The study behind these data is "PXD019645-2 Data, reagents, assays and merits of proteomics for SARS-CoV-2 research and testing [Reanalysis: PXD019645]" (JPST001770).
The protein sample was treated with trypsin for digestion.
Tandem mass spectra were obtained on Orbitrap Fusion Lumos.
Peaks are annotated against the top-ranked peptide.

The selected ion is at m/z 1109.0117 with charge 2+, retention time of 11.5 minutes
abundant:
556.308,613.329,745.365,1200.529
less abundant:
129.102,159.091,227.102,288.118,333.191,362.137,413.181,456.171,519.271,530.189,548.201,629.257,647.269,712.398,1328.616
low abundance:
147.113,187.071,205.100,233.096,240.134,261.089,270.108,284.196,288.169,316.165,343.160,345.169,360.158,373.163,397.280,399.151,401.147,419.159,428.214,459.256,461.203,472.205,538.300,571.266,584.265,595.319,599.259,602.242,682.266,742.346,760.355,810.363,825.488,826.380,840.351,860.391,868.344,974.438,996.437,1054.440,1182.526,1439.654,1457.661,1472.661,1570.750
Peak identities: 745.37: y5, 1200.53: y9, 159.09: Imm-W, 333.19: y2, 288.12: b3, 456.17: PEND internal, 413.18: PEW internal, 519.27: y3, 548.20: b5, 647.27: b6, 362.14: ETM internal, 129.10: y1-18, 530.19: b5-18, 1328.62: y10, 227.10: PE internal, 629.26: b6-18, 1570.75: y12, 261.09: ME internal, 1457.66: y11, 270.11: b3-18, 187.07: b2, 682.27: PENDPE internal, 233.10: TM internal, 461.20: TMEV internal, 360.16: MEV internal, 599.26: PEWW internal, 1472.66: b13, 760.36: b7, 401.15: b4-18, 419.16: b4, 205.10: TM-28 internal, 147.11: y1, 373.16: WW internal, 974.44: y7, 860.39: y6, 742.35: b7-18, 1439.65: y11-18, 316.17: y2-17, 345.17: WW-28 internal, 1182.53: y9-18
Ranking: {"GETMEVIEKPENDPEWWK": 0.99}
PTMs: none | Elemental formula: C99H145N23O33S | Precursor error: -0.3 ppm | Matched intensity: 67% | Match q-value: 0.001